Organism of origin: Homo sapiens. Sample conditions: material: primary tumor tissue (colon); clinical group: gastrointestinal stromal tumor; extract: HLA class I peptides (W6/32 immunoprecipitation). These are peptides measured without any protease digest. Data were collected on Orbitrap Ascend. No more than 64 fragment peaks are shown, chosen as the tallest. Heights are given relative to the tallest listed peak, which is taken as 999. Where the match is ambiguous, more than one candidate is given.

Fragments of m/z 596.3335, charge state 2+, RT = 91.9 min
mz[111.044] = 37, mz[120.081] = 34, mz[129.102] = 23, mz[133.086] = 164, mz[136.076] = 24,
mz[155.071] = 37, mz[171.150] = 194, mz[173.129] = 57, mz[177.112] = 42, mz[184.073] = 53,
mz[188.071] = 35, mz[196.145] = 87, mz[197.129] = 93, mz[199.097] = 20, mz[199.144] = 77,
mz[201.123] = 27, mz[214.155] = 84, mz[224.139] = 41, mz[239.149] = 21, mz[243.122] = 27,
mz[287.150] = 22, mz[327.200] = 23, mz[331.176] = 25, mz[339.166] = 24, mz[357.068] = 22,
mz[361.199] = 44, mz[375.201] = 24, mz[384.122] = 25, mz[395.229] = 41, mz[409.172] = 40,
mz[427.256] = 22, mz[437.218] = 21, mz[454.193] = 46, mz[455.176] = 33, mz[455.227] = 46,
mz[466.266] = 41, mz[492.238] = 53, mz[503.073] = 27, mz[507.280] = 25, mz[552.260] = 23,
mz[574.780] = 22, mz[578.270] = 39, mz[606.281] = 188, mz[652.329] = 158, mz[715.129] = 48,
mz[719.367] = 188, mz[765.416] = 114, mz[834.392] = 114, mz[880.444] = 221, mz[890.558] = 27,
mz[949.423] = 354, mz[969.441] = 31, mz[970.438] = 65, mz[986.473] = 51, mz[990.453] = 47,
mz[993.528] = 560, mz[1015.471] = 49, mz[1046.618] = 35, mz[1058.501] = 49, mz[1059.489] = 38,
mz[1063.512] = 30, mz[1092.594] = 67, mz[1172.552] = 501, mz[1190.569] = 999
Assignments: 395.229 [y3], 466.266 [y4], 652.329 [y6], 765.416 [y7], 880.444 [y8], 993.528 [y9], 1092.594 [y10], 199.144 [b2], 427.256 [b4], 129.102 [y1-H2O], 171.150 [a2], 120.081 [Imm-F]
Best candidate: VVIDLGEAFTK
Est. probability: 0.99
Mods: none
Elemental formula: C55H90N12O17
Monoisotopic mass: 1190.6547 Da
Precursor mass error: -1.9 ppm
Intensity explained: 27%
Bond coverage: 7 of 10
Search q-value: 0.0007
Protein: Actin-related protein 10 (ACTR10, Q9NZ32)
Species: Homo sapiens
Order taken from the database: G6-E7, F9-K11
Probable second peptide in the scan: QLDDLNMRW, charge 2, m/z 595.79; its peaks: 361.199 [y2], 492.238 [y3], 606.281 [y4], 719.367 [y5], 834.392 [y6], 949.423 [y7], 986.473 [b8]